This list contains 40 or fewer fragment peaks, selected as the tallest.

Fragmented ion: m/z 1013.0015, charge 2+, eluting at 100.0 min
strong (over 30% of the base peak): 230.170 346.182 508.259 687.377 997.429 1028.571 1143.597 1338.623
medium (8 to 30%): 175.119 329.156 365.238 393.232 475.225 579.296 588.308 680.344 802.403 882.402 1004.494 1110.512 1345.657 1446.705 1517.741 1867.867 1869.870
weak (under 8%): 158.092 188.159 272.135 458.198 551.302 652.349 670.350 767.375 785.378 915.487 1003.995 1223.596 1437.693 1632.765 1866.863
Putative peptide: (+229.16)-YDATSDDLIDVIEGNR, probability 99%
Calculated monoisotopic mass: 2023.9901 Da
Explained intensity: 96%
Protein: Guanylate binding protein 128up (128up, P32234)
Residues: 223-238
Fragment assignments: y(1)-NH3 (158.09) | y(1) (175.12) | intact tag (230.17) | y(2)-NH3 (272.14) | y(3)-NH3 (329.16) | y(3) (346.18) | a(1) (365.24) | b(1) (393.23) | y(4)-NH3 (458.20) | y(4) (475.23) | b(2) (508.26) | a(3) (551.30) | b(3) (579.30) | y(5) (588.31) | a(4) (652.35) | y(6)-NH3 (670.35) | b(4) (680.34) | y(6) (687.38) | b(5) (767.38) | y(7)-NH3 (785.38) | y(7) (802.40) | b(6) (882.40) | y(8) (915.49) | b(7) (997.43) | precursor-H2O++ (1004.00) | precursor-NH3++ (1004.49) | y(9) (1028.57) | b(8) (1110.51) | y(10) (1143.60) | b(9) (1223.60) | b(10) (1338.62) | y(12) (1345.66) | b(11) (1437.69) | y(13) (1446.71) | y(14) (1517.74) | y(15) (1632.77)

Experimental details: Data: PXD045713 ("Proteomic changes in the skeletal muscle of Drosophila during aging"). Organism of origin: Drosophila melanogaster. Sample conditions: run type: fraction series; strain: w1118; material: thorax (skeletal muscle), male; mixed conditions: age 1 week and 8 weeks; fraction: 2. The proteins had been digested by trypsin. Instrument: Orbitrap Fusion, HCD.